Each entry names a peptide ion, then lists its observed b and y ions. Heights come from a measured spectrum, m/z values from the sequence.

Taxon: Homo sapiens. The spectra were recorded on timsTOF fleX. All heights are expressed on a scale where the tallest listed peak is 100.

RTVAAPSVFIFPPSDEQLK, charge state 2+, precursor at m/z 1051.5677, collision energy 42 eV
499.299, 100% = b5;
517.298, 82% = y4;
632.325, 81% = y5;
782.452, 95% = b8;
913.463, 58% = y8;
1042.604, 43% = b10;
1189.673, 27% = b11

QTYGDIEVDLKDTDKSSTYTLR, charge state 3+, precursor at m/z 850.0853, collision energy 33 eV
586.301, 100% = y10++;
643.815, 46% = y11++;
740.394, 45% = y6;
764.404, 73% = y13++;
821.918, 60% = y14++;
871.452, 43% = y15++;
935.973, 96% = y16++;
992.515, 44% = y17++;
1078.540, 66% = y19++;
1160.071, 43% = y20++

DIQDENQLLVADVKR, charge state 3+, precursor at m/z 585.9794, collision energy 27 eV
229.118, 25% = b2;
344.211, 37% = y6++;
357.177, 21% = b3;
402.282, 30% = y3;
517.309, 21% = y4;
578.346, 48% = y10++;
588.346, 35% = y5;
642.867, 43% = y11++;
687.415, 35% = y6;
700.381, 28% = y12++;
764.410, 100% = y13++;
800.499, 20% = y7;
843.348, 23% = b7;
913.583, 23% = y8;
1069.516, 25% = b9

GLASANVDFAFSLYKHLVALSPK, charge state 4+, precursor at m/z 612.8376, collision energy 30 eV
364.239, 32% = y7++;
515.319, 31% = y5;
578.348, 54% = y10++;
613.330, 43% = b7;
634.890, 47% = y11++;
678.406, 21% = y12++;
728.357, 30% = b8;
751.940, 100% = y13++;
787.459, 29% = y14++;
860.993, 43% = y15++;
864.530, 14% = y8;
918.506, 44% = y16++;
968.041, 45% = y17++;
992.625, 38% = y9

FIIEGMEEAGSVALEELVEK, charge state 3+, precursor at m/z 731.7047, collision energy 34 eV
261.160, 38% = b2;
374.244, 16% = b3;
375.224, 31% = y3;
503.286, 26% = b4;
560.308, 54% = b5;
617.350, 19% = y5;
691.348, 5% = b6;
746.393, 69% = y6;
751.883, 23% = y14++;
820.391, 22% = b7;
859.477, 29% = y7;
930.514, 100% = y8;
949.434, 24% = b8;
966.977, 24% = y18++;
1020.471, 32% = b9;
1023.519, 59% = y19++;
1029.583, 23% = y9;
1077.492, 14% = b10;
1164.524, 9% = b11;
1173.636, 18% = y11;
1244.673, 33% = y12;
1263.593, 13% = b12

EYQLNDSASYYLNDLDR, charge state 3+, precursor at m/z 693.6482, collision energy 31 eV
290.146, 57% = y2;
293.113, 60% = b2;
403.230, 46% = y3;
421.172, 57% = b3;
454.727, 68% = y7++;
518.257, 49% = y4;
534.256, 38% = b4;
536.259, 65% = y8++;
615.293, 24% = y10++;
632.300, 100% = y5;
716.323, 68% = y12++;
745.384, 86% = y6;
763.326, 8% = b6;
850.358, 29% = b7;
908.447, 53% = y7;
921.395, 32% = b8;
1008.427, 43% = b9;
1071.510, 27% = y8;
1158.543, 46% = y9;
1171.490, 42% = b10;
1334.554, 7% = b11;
1676.708, 28% = b14

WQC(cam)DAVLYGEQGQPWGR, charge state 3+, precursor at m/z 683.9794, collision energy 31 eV
232.140, 24% = y2;
315.145, 28% = b2;
414.709, 35% = y7++;
418.220, 12% = y3;
475.176, 33% = b3;
479.230, 35% = y8++;
507.741, 35% = y9++;
515.273, 87% = y4;
589.273, 28% = y10++;
590.203, 16% = b4;
643.331, 26% = y5;
645.815, 27% = y11++;
661.240, 25% = b5;
700.353, 70% = y6;
760.308, 26% = b6;
828.411, 19% = y7;
873.392, 100% = b7;
957.454, 21% = y8;
1014.475, 62% = y9;
1036.456, 20% = b8;
1093.477, 5% = b9;
1177.538, 23% = y10;
1222.520, 13% = b10

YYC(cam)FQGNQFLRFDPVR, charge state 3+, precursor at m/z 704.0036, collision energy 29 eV
327.134, 41% = b2;
371.240, 39% = y3;
395.222, 50% = y6++;
451.764, 45% = y7++;
487.165, 100% = b3;
525.298, 65% = y8++;
633.336, 45% = y5;
634.233, 47% = b4;
674.860, 45% = y11++;
738.889, 59% = y12++;
739.338, 65% = b11++;
762.292, 55% = b5;
812.423, 41% = y13++;
892.438, 60% = y14++;
973.970, 15% = y15++